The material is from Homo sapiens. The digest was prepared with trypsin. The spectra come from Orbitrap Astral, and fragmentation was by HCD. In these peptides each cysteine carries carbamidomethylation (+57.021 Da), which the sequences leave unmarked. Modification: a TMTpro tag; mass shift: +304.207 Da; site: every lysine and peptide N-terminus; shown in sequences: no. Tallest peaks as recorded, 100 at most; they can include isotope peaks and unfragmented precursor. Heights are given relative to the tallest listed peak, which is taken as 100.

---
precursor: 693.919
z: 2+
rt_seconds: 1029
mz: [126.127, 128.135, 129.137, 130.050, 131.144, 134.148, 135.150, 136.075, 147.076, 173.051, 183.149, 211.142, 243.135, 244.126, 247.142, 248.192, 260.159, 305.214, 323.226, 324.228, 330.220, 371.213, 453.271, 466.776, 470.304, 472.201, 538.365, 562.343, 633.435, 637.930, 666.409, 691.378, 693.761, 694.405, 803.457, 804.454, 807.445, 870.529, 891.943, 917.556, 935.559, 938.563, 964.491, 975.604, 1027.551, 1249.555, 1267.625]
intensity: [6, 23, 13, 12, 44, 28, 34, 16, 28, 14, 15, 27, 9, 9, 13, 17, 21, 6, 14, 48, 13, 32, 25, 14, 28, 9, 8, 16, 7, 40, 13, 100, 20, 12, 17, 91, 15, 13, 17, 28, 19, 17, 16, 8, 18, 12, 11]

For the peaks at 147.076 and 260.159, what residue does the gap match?
The gap comes to 113.083. The residue that fits is leucine or isoleucine (L/I), residue mass 113.084.

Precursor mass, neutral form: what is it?
In daltons, 1385.823, from (m/z − 1.00728) × 2.

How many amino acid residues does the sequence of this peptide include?
9 residues long.

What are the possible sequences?
WAELLPLLQ
Match confidence: confident, 98%
Next best: none close

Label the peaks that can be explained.
b3+ = 691.378, b4+ = 804.454, int LLP = 324.228, reporter = 131.144, reporter = 135.150, y1+ = 147.076, y4+ = 470.304, b5+ = 917.556, reporter = 134.148, int LP = 211.142, y4-NH3+ = 453.271, reporter = 128.135, y2+ = 260.159, b2+ = 562.343, int LP-CO = 183.149, reporter = 129.137, y2-NH3+ = 243.135, reporter = 126.127, intact tag = 305.214

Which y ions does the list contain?
y1, y2 and y4.

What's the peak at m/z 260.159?
The m/z 260.159 peak is y2+, meaning the last 2 residues (LQ), charge 1+.